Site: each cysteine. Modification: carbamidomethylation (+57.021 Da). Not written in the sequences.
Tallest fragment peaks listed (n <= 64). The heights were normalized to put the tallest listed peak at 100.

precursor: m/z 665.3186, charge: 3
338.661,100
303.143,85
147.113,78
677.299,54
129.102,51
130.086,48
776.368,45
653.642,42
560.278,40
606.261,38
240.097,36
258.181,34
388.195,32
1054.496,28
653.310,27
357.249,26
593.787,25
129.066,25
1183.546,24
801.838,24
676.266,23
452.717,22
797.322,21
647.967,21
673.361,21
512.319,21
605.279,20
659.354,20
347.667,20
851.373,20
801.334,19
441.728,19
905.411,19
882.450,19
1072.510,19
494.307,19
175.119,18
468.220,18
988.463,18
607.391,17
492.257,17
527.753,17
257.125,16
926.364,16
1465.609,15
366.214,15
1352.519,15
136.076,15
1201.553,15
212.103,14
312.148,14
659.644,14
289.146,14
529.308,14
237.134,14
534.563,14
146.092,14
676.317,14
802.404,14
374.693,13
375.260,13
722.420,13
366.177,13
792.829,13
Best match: unassigned
Measured neutral mass: 1992.934 Da

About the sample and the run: Sample organism: Homo sapiens. Sample details: strain: LX-2; material: hepatic stellate cells (live-cell labeling); comparison: 20 µM DP-PT probe versus 20 µM DP-PT probe plus 100 µM DP. Proteolytic enzyme: trypsin. The fragmentation method was HCD, and the measurements were made on Q Exactive.